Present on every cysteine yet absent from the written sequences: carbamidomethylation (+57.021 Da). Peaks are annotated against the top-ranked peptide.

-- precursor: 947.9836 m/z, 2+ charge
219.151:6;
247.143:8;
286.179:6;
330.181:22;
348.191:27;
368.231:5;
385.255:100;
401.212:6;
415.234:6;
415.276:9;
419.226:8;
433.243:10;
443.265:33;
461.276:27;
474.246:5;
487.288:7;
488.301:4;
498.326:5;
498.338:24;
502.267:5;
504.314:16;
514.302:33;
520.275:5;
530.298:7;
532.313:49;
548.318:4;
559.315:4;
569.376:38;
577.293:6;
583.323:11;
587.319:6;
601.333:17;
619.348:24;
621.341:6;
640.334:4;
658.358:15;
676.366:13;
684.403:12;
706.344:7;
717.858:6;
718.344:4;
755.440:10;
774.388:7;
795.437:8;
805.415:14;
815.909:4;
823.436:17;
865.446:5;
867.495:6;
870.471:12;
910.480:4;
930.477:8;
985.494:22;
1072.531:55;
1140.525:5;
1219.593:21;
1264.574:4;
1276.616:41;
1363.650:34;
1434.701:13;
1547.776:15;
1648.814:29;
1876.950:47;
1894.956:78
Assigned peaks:
385.255	y3
1894.956	p
1072.531	y10
532.313	b5
1276.616	y12
569.376	y5
1363.650	y13
443.265	b4-H2O
514.302	b5-H2O
1648.814	y16
461.276	b4
348.191	b3
619.348	b6
498.338	y4
330.181	b3-H2O
985.494	y9
1219.593	y11
823.436	b8
601.333	b6-H2O
504.314	a5
658.358	b7-H2O
1547.776	y15
805.415	b8-H2O
676.366	b7
1434.701	y14
684.403	y6
870.471	y8
755.440	y7
795.437	a8
247.143	b2
774.388	y15^2+
219.151	a2
368.231	y3-NH3
1140.525	b11
865.446	y17-H2O^2+
815.909	y16-H2O^2+
Top candidate: FVTLASGFSDDADALPIR
ID confidence: 0.99
Other contenders: none found
Precursor error: +2.9 ppm | Explained intensity: 80% | Cleavages seen: 14 of 17 | Measured neutral mass: 1893.953 Da

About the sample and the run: The sample originates from Caulobacter vibrioides NA1000. Experimental condition: strain: NA1000; material: whole cells. Proteolytic enzyme: trypsin. Mass spectrometer used: timsTOF Pro.